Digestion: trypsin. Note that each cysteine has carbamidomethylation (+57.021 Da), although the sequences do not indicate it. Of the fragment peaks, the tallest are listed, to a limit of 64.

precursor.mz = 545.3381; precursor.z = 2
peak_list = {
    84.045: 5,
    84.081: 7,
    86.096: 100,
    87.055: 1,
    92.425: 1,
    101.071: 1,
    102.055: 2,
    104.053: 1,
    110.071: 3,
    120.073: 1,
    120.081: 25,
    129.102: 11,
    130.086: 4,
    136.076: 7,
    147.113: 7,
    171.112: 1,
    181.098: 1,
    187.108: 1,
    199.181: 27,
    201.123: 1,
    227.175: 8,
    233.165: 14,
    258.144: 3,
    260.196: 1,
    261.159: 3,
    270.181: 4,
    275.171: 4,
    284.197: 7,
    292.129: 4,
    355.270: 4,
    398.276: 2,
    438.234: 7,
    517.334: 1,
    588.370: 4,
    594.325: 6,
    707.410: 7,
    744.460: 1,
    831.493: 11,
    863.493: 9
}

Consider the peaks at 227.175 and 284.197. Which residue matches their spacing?
The gap comes to 57.022. The residue that fits is glycine (G), residue mass 57.021.

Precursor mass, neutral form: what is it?
Applying (m/z − 1.00728) × 2 yields 1088.662 Da.

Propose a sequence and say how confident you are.
LLGVLGVYQK
Match confidence: 0.99

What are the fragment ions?
imm Q-NH3 at 84.045; imm K-NH3 at 84.081; imm L/I at 86.096; imm Q at 101.071; y1-H2O at 129.102; y1-NH3 at 130.086; imm Y at 136.076; y1 at 147.113; LG internal at 171.112; a2 at 199.181; b2 at 227.175; y2-NH3 at 258.144; LGV internal at 270.181; y2 at 275.171; b3 at 284.197; YQ internal at 292.129; y3 at 438.234; y5 at 594.325; y6 at 707.410; y8 at 863.493

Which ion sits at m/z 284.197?
For m/z 284.197, the assignment is b3: the first 3 residues (LLG), charge 1+.

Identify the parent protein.
Phosphoglucosamine mutase (glmM, P25177, Helicobacter pylori), residues 263 to 272.

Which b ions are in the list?
b2 and b3.

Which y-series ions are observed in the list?
y1, y2, y3, y5, y6 and y8.